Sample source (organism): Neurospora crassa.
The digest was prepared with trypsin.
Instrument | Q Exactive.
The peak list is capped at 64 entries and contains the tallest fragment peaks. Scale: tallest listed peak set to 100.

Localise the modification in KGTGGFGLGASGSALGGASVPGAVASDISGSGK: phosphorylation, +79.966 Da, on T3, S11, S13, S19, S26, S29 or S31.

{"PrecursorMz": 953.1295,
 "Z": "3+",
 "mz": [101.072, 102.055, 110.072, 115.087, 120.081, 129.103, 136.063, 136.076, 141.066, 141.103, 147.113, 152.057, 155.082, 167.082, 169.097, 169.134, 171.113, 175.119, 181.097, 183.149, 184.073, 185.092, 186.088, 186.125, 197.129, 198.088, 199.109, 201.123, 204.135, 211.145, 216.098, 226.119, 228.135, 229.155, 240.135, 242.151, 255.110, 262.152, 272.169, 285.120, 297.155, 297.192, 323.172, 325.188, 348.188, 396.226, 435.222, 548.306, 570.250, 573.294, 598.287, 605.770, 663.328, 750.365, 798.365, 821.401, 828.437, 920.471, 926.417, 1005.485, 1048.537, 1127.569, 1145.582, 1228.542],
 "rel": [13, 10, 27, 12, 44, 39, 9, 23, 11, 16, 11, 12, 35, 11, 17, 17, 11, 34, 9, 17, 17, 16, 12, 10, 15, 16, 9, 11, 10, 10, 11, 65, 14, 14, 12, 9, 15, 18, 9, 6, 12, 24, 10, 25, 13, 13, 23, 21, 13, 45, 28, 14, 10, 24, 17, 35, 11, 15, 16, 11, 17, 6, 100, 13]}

Placement on T3 fits b3^2 at 184.073 and b10 at 926.417; placement on S11 does not. Localization to T3 is in line with b3^2 at 184.073 and b10 at 926.417; localization to S13 is not. Putting the modification on T3 matches b3^2 at 184.073, b10 at 926.417 and b14 at 1228.542; putting it on S19 does not. The position is T3, as in KGT[+79.9663]GGFGLGASGSALGGASVPGAVASDISGSGK.

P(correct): 98%
Peak annotations: 1145.582 y13; 226.119 int(PGA); 573.294 y13^2; 120.081 F immonium; 129.103 y1-H2O; 821.401 y9; 155.082 int(PG); 325.188 int(VPGA); 750.365 y8; 435.222 y5; 548.306 y6; 169.097 b2-NH3; 798.365 b8; 1048.537 y12; 184.073 b3^2; 169.134 int(VP-CO); 926.417 b10; 198.088 int(GAS-H2O); 197.129 int(VP); 920.471 y10; 605.770 b14-H2O^2; 228.135 int(GLG); 348.188 y4; 570.250 b13-H2O^2; 1228.542 b14; 396.226 int(PGAVA); 186.088 int(GGA); 201.123 int(IS); 147.113 y1; 216.098 int(GAS); 828.437 b10-H3PO4; 171.113 int(GL); 663.328 y7; 204.135 y2; 186.125 b2; 242.151 int(LGA); 1127.569 y13-H2O